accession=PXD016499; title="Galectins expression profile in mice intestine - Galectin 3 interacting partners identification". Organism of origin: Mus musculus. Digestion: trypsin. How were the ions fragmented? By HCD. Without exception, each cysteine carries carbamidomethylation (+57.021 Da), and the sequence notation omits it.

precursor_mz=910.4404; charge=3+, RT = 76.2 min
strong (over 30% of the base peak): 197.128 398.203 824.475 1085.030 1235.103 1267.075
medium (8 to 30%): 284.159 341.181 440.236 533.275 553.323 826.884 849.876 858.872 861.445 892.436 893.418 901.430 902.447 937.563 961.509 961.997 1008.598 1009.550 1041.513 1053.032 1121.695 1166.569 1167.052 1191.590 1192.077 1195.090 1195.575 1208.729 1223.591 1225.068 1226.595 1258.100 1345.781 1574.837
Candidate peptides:
1) (+26)-AVSGGYSCVTM(ox)GGDHSLAIGTIIGHAR	90%
Modifications: an acetaldehyde adduct on the N-terminus and oxidation on M11 | Precursor mass error: -2.5 ppm | Intensity explained: 76% | Bonds covered: 17 of 26 | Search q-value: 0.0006 | Observed mass: 2728.299 Da | Order not shown by the fragments: A1-V2, V9-T10, G12-D14, G20-I22, G24-R27
Annotation:
| m/z | ion |
|---|---|
| 197.128 | b2 |
| 284.159 | b3 |
| 341.181 | b4 |
| 398.203 | b5 |
| 440.236 | y4 |
| 553.323 | y5 |
| 824.475 | y8 |
| 861.445 | y17^2 |
| 937.563 | y9 |
| 961.509 | y19^2 |
| 1008.598 | y10 |
| 1041.513 | y20^2 |
| 1053.032 | y21-CH4SO^2 |
| 1085.030 | y21^2 |
| 1121.695 | y11 |
| 1166.569 | y22^2 |
| 1191.590 | y24-CH4SO^2 |
| 1195.090 | y23^2 |
| 1208.729 | y12 |
| 1223.591 | y24^2 |
| 1235.103 | y25-CH4SO^2 |
| 1258.100 | y25-H2O^2 |
| 1267.075 | y25^2 |
| 1345.781 | y13 |
| 1574.837 | y16 |